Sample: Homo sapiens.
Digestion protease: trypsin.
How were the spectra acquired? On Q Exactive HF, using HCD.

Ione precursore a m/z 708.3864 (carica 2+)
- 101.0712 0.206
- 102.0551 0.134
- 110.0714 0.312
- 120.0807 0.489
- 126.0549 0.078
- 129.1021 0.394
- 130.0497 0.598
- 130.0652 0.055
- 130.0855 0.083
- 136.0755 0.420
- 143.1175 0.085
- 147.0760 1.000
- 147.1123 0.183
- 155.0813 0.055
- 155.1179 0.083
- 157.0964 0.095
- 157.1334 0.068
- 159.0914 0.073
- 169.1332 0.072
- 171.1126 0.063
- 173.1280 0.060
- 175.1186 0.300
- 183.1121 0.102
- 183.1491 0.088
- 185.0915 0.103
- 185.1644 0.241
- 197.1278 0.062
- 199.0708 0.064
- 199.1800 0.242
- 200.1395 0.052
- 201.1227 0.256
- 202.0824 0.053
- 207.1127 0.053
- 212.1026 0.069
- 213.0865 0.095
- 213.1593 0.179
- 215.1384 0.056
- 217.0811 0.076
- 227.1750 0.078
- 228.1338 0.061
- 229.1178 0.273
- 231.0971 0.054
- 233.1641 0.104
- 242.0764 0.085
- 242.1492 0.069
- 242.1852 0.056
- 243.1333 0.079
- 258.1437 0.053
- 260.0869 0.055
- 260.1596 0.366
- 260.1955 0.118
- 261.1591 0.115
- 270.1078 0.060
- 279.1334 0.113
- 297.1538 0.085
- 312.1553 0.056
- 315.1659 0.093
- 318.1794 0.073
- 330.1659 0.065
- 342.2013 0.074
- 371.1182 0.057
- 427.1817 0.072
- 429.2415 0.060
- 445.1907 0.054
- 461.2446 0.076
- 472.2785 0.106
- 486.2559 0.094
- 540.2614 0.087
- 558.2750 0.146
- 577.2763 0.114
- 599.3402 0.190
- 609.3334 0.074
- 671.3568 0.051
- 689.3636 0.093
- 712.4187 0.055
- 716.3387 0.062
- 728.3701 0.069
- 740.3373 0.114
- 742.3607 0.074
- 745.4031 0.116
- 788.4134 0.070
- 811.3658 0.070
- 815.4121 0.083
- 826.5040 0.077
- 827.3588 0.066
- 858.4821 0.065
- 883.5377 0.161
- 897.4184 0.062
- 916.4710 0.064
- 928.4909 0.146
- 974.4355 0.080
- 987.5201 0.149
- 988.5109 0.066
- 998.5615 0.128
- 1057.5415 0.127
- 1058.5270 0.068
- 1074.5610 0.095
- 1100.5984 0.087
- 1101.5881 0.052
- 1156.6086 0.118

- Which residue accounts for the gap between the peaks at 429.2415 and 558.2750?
  The interval measures 129.0335 and matches glutamate (E), residue mass 129.0426.

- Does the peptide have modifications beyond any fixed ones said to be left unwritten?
  No, there is none to report.

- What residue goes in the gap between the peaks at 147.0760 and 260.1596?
  The gap equals 113.0836 and corresponds to leucine or isoleucine (L/I), which has a residue mass of 113.0841.

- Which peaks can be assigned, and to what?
  101.0712 is immonium Q | 102.0551 is immonium E | 130.0497 is y1-NH3 | 147.0760 is y1 | 201.1227 is a2 | 229.1178 is b2 | 242.1492 is y2-H2O | 243.1333 is y2-NH3 | 260.1596 is y2 | 312.1553 is ISE-H2O internal | 330.1659 is ISE internal | 342.2013 is b3 | 429.2415 is b4 | 445.1907 is DISE internal | 486.2559 is KEEV internal | 540.2614 is b5-H2O | 558.2750 is b5 | 671.3568 is b6 | 728.3701 is y6-NH3 | 745.4031 is y6 | 858.4821 is y7 | 928.4909 is b8 | 987.5201 is y8 | 1057.5415 is b9 | 1074.5610 is y9 | 1156.6086 is b10

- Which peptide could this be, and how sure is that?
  {"LDISEIKEEVLQ": "99%"}

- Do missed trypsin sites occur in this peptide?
  1 (after K7).

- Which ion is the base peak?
  m/z 147.0760 is assigned as y1, that is, the last residue (Q), charge 1+.